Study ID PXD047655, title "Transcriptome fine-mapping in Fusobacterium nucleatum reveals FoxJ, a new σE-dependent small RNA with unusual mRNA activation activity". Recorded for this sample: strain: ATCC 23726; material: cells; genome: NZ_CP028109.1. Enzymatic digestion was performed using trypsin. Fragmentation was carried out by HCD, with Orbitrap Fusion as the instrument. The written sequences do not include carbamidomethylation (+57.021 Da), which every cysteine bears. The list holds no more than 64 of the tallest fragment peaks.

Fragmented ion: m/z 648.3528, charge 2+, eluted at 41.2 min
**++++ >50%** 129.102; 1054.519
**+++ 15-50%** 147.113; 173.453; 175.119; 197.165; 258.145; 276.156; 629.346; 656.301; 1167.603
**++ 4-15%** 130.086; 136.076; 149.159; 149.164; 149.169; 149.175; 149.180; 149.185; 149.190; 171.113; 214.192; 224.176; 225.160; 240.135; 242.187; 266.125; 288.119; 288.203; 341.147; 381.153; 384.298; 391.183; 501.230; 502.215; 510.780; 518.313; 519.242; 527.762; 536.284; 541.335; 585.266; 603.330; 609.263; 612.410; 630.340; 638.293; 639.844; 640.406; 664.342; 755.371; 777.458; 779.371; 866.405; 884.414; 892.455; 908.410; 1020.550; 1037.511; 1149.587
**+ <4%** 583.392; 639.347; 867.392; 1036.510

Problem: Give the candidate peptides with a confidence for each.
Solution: KLGLEVHQDEK [99%]

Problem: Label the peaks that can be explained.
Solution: y1-H2O (129.10), y1-NH3 (130.09), y1 (147.11), LG internal (171.11), a2 (214.19), b2-H2O (224.18), b2-NH3 (225.16), b2 (242.19), y2-H2O (258.15), HQ internal (266.13), y2 (276.16), HQD internal (381.15), y3 (391.18), y4-H2O (501.23), y4-NH3 (502.22), b9²⁺ (510.78), y4 (519.24), y9²⁺ (527.76), b5 (541.34), a6 (612.41), y5-H2O (638.29), precursor-H2O²⁺ (639.35), precursor-NH3²⁺ (639.84), b6 (640.41), y5 (656.30), y6 (755.37), b7 (777.46), y7-H2O (866.41), y7-NH3 (867.39), y7 (884.41), b9 (1020.55), y9-H2O (1036.51), y9-H2O 13C (1037.51), y9 (1054.52), b10 (1149.59), y10 (1167.60)